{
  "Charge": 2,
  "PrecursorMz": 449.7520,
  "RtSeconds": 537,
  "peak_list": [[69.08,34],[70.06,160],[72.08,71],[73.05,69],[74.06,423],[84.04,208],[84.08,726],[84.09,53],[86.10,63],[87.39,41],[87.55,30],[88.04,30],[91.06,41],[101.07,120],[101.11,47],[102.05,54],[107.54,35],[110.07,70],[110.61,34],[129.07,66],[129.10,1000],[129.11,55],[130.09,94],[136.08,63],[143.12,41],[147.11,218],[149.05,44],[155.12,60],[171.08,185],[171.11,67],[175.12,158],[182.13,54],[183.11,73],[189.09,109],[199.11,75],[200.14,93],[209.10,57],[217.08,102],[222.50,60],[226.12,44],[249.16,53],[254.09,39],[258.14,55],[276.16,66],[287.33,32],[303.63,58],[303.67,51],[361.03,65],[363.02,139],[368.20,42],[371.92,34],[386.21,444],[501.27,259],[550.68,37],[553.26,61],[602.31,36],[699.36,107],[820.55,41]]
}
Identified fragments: 147.11 y1 +K, 276.16 y2 +E, 501.27 y4 +PQ, 602.31 y5 +T, 699.36 y6 +P, 200.14 b2 +KA, 129.10 y1-H2O, 130.09 y1-NH3, 258.14 y2-H2O, 182.13 b2-H2O, 183.11 b2-NH3, 303.67 b6-NH3²⁺, 101.11 a1, 70.06 imm(P), 74.06 imm(T), 84.04 imm(E-H2O), 84.08 imm(K-NH3), 101.07 imm(Q), 102.05 imm(E)
ID: KAPTPQEK [firm]
Modified residues: none | Molecular formula: C39H67N11O13 | Theoretical neutral mass: 897.4920 Da | Explained intensity: 58% | Bond coverage: 5 of 7 | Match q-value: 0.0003 | Protein: General transcription factor IIF subunit 1 (GTF2F1, P35269) | Protein's organism: Homo sapiens | Residues the ladder does not order: K1-A2, P5-Q6

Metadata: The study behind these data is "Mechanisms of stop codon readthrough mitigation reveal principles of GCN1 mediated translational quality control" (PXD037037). Species listed for the study: Caenorhabditis elegans and Homo sapiens. Digestion: trypsin. Mass spectrometer Q Exactive HF, fragmentation HCD.